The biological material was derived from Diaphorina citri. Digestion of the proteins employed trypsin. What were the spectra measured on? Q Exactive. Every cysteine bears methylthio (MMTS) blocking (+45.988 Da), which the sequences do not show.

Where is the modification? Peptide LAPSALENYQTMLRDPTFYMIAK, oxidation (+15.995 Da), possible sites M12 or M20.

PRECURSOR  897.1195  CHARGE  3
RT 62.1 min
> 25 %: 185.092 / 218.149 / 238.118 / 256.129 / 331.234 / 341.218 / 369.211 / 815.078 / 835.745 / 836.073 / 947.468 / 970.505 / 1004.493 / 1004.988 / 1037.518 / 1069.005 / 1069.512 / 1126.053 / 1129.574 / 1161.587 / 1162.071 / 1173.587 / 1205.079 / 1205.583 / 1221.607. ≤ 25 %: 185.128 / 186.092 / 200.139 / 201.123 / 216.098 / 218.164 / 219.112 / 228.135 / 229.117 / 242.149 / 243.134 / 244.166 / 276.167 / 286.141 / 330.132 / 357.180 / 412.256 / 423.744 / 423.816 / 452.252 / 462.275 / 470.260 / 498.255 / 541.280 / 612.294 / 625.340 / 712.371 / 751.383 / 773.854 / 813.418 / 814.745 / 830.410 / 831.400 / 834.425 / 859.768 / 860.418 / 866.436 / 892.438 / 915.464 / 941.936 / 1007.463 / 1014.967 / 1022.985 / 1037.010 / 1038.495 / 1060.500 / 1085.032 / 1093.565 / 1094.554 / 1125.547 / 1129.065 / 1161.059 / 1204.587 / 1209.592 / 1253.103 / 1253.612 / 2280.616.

The modification is assigned to M12: LAPSALENYQTM(+15.99)LRDPTFYMIAK. The assignment to M12 agrees with y4 at 462.275, b15++ at 860.418 and y8 at 970.505, while the assignment to M20 does not.

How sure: secure, 99%
Peak assignments: 218.149 -> y2 | 331.234 -> y3 | 462.275 -> y4 | 625.340 -> y5 | 970.505 -> y8 | 751.383 -> y12++ | 947.468 -> y15++ | 1004.493 -> y16++ | 1069.005 -> y17++ | 1125.547 -> y18++ | 1161.059 -> y19++ | 1204.587 -> y20++ | 1253.103 -> y21++ | 835.745 -> y21+++ | 185.128 -> b2 | 369.211 -> b4 | 860.418 -> b15++ | 200.139 -> y2-H2O | 201.123 -> y2-NH3 | 915.464 -> y15-CH4SO++ | 1037.010 -> y17-CH4SO++ | 1060.500 -> y17-NH3++ | 1129.065 -> y19-CH4SO++ | 1069.512 -> b10-H2O | 341.218 -> a4 | 238.118 -> internal APS-H2O | 256.129 -> internal APS | 498.255 -> internal PSALE | 612.294 -> internal PSALEN | 1004.988 -> y16++ isotope | 1037.518 -> y17-CH4SO++ isotope | 1126.053 -> y18++ isotope | 1129.574 -> y19-CH4SO++ isotope | 1205.079 -> y20++ isotope | 1205.583 -> y20++ 2nd isotope | 1253.612 -> y21++ isotope